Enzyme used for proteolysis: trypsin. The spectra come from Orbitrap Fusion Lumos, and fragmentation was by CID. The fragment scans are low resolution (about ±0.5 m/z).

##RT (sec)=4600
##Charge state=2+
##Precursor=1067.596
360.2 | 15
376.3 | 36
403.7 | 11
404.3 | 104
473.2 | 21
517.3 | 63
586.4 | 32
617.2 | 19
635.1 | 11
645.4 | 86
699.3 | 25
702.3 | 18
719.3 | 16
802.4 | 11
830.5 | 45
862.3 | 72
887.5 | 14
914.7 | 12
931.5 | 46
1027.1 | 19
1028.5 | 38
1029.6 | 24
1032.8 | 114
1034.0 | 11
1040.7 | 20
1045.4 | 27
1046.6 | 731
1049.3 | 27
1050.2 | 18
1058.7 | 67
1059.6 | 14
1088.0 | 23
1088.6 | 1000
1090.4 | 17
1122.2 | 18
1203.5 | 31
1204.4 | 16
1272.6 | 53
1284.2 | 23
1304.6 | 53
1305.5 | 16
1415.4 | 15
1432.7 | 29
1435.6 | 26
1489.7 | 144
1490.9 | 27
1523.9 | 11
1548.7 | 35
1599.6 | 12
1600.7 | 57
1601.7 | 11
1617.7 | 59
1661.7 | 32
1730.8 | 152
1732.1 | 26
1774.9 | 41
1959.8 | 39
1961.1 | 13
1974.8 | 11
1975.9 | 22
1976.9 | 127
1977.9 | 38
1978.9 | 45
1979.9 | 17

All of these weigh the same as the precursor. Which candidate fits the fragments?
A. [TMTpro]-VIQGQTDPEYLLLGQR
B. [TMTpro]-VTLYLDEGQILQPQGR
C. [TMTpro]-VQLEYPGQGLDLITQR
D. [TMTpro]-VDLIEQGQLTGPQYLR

A.

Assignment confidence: 99%
Annotated peaks: y3 (360.2), a1 (376.3), b1 (404.3), y4 (473.2), b2 (517.3), y5 (586.4), b3 (645.4), y6 (699.3), b5 (830.5), y7 (862.3), b6 (931.5), b7-H2O (1028.5), b7 (1046.6), precursor-H2O^2 (1058.7), y9 (1088.6), y10 (1203.5), y10 iso1 (1204.4), b9 (1272.6), y11 (1304.6), y11 iso1 (1305.5), y12 (1432.7), b10 (1435.6), y13 (1489.7), b11 (1548.7), y14-NH3 (1600.7), y14-NH3 iso1 (1601.7), y14 (1617.7), b12 (1661.7), y15 (1730.8), b13 (1774.9)